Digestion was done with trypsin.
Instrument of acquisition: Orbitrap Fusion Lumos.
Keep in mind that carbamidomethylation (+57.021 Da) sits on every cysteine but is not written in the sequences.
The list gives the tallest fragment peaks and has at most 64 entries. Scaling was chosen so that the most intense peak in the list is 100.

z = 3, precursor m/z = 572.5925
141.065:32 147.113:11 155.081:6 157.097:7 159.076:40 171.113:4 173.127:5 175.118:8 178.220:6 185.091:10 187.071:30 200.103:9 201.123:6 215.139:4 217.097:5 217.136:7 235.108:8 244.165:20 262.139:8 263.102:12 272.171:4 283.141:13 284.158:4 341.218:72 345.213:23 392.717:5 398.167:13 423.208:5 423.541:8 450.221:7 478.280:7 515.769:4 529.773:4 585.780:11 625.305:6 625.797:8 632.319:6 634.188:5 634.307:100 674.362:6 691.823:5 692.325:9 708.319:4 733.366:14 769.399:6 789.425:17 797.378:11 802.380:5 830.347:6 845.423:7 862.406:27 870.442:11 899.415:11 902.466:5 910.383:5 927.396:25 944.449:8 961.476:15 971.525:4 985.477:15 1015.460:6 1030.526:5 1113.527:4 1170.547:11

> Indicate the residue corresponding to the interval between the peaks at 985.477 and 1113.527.
Between the peaks lies a gap of 128.050, matching glutamine (Q), for which the residue mass is 128.059.

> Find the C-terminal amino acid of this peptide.
That is lysine (K).

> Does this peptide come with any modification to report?
Negative.

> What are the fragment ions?
147.113 y1 +K; 244.165 y2 +P; 341.218 y3 +P; 171.113 y3++; 478.280 y4 +H; 769.399 y6 +YQ; 870.442 y7 +T; 985.477 y8 +D; 1113.527 y9 +Q; 1170.547 y10 +G; 585.780 y10++; 634.307 y11++ +P; 691.823 y12++ +D; 187.071 b2 +GE; 625.305 y11-H2O++; 625.797 y11-NH3++; 159.076 a2; 155.081 int(PG); 235.108 int(FD-CO); 263.102 int(FD); 283.141 int(PGQ); 398.167 int(DPGQ)

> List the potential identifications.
{"GEFDPGQDTYQHPPK": "99%"}

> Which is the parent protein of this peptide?
Aconitate hydratase, mitochondrial (ACO2, Q99798), residues 535 to 549.

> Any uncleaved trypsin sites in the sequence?
Zero.

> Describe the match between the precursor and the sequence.
m/z (calc) = 572.5935; error = -1.8 ppm.